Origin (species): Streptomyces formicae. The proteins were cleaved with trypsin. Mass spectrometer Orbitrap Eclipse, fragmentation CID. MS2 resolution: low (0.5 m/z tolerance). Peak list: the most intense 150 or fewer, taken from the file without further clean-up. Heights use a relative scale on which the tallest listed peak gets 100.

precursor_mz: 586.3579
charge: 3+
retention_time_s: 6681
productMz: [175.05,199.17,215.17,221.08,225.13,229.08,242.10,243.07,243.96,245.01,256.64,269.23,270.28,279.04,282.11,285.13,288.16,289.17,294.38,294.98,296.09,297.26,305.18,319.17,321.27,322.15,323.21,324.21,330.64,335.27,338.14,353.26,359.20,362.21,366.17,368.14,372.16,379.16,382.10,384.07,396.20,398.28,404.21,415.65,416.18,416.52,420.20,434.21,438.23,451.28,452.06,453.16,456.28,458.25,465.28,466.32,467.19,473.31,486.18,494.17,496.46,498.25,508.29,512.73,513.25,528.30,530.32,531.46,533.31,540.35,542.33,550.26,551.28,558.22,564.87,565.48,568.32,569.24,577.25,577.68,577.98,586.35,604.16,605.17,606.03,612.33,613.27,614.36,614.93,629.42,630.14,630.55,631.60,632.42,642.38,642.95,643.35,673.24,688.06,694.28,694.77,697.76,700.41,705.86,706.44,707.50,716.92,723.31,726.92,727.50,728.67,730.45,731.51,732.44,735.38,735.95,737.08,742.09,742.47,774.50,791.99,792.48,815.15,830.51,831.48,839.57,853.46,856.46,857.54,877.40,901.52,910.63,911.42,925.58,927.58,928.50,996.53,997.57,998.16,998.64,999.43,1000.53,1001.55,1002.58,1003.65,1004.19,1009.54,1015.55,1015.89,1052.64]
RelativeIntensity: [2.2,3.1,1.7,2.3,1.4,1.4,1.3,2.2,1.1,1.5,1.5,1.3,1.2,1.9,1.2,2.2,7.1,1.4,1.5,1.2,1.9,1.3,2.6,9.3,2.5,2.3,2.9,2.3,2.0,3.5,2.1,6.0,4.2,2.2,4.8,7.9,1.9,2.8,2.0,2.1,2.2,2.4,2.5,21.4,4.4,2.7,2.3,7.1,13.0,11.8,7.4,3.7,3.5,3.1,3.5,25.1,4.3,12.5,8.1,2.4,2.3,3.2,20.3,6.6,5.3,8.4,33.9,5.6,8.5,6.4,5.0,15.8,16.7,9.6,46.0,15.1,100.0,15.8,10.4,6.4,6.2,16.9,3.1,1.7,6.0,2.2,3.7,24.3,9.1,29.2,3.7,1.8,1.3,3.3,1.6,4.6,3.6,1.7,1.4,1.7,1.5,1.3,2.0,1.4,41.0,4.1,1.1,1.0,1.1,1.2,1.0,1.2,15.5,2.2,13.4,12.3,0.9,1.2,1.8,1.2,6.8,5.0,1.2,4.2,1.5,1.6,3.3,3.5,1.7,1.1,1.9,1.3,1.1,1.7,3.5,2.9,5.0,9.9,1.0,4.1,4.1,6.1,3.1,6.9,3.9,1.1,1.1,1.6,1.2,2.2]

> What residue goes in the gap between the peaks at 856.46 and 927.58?
Gap: 71.12 | Match: alanine (A) | Residue mass: 71.04

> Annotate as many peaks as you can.
175.05 (y1 +R) | 288.16 (y2 +L) | 359.20 (y3 +A) | 473.31 (y4 +N) | 530.32 (y5 +G) | 629.42 (y6 +V) | 856.46 (y8 +NL) | 927.58 (y9 +A) | 533.31 (b2 +(+304.21)-ID) | 632.42 (b3 +V) | 731.51 (b4 +V) | 830.51 (b5 +V) | 451.28 (b6(2+) +A) | 508.29 (b7(2+) +N) | 564.87 (b8(2+) +L) | 735.38 (b12(2+)) | 997.57 (b7-H2O) | 614.36 (b9(2+) or b3-H2O) | 531.46 (y5 iso1) | 732.44 (b4 iso1) | 831.48 (b5 iso1) | 857.54 (y8 iso1)

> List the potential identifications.
(+304.21)-IDVVVANLVGNALR, probability 99%

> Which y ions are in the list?
y1, y2, y3, y4, y5, y6, y8 and y9.

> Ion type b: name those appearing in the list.
b2, b3, b4, b5, b6, b7, b8 and b12.